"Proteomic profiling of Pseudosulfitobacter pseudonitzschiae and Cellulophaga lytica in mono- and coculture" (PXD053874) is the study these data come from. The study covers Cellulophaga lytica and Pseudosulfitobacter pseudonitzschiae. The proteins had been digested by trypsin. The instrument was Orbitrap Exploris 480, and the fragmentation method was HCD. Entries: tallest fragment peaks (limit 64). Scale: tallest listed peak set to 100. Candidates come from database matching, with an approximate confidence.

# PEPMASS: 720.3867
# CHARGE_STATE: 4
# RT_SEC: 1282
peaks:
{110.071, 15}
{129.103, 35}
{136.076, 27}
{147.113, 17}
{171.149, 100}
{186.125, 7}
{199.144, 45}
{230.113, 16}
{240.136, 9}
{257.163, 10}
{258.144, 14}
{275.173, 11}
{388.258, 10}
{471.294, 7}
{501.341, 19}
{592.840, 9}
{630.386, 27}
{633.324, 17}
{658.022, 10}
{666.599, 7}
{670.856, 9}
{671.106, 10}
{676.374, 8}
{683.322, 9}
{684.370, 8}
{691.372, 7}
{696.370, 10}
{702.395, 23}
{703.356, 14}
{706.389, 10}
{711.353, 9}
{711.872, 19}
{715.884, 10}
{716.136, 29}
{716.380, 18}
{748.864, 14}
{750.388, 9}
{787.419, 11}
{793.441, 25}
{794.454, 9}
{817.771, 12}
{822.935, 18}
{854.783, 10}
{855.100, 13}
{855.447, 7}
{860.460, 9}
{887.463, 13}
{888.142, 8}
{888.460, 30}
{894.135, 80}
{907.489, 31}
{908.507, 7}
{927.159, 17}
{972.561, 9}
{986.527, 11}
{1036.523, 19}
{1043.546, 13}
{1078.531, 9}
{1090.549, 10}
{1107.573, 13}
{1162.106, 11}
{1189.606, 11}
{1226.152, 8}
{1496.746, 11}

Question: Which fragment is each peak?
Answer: 129.103 is y1-H2O; 136.076 is imm Y; 147.113 is y1; 171.149 is a2; 199.144 is b2; 230.113 is internal TQ; 257.163 is y2-H2O; 258.144 is y2-NH3; 275.173 is y2; 388.258 is y3; 471.294 is internal TQKI; 501.341 is y4; 630.386 is y5; 658.022 is b17+++; 670.856 is y22++++; 671.106 is y22++++ iso1; 715.884 is prec-H2O++++; 716.136 is prec-NH3++++; 716.380 is prec-NH3++++ iso1; 748.864 is y12++; 750.388 is b19+++; 793.441 is y6; 817.771 is y20+++; 860.460 is y21+++; 894.135 is y22+++; 907.489 is y7; 908.507 is b8-H2O; 927.159 is y23+++; 986.527 is b17++; 1036.523 is y8; 1043.546 is b18++; 1090.549 is y9-NH3; 1107.573 is y9; 1162.106 is y19++; 1189.606 is b20++; 1226.152 is y20++; 1496.746 is y12

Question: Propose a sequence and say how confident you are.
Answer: VVTQKIEQEKAKPEYAENYELLQK
How sure: high
Not ruled out: none found